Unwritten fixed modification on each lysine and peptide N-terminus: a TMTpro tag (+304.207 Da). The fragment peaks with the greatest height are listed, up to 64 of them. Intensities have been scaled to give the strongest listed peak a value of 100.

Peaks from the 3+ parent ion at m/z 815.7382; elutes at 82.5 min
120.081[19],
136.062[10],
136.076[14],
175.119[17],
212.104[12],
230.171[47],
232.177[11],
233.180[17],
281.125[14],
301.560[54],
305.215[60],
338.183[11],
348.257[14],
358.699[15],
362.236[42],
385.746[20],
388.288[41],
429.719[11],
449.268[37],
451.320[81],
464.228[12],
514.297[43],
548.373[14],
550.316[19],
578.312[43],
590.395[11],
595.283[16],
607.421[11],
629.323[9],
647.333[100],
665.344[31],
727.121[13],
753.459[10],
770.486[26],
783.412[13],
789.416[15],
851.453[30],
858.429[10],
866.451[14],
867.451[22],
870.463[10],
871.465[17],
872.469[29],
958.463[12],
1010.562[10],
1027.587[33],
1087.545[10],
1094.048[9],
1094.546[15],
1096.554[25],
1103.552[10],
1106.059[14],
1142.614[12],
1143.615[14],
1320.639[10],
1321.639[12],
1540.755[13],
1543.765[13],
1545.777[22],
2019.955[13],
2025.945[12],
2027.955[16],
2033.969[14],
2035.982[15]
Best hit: GSES[Phospho]PNSFLDQEYRK
How sure: likely
Other contenders: GSESPNS[Phospho]FLDQEYRK [unlikely]
Protein's organism: Mus musculus
Precursor neutral mass: 2444.193 Da
Matched peaks, taking the likeliest candidate: y1+ (451.320), y2+ (607.421), y3+ (770.486), y3++ (385.746), y5+ (1027.587), y5++ (514.297), y6+ (1142.614), b1+ (362.236), b2+ (449.268), b3+ (578.312), y2-NH3+ (590.395), y3-NH3+ (753.459), y5-NH3+ (1010.562), b4-H3PO4+ (647.333), b6-H3PO4+ (858.429), b10-H3PO4+ (1320.639), a3+ (550.316), internal-PN (212.104), Imm-F (120.081), Imm-Y (136.076), whole tag (305.215), y6+ isotope (1143.615), b10-H3PO4+ isotope (1321.639)

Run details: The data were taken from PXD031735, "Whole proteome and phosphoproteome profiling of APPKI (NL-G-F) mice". The sample under study is from Mus musculus. The sample: material: brain. For digestion, trypsin was used. The instrument in this experiment was Q Exactive HF; ions were fragmented by HCD.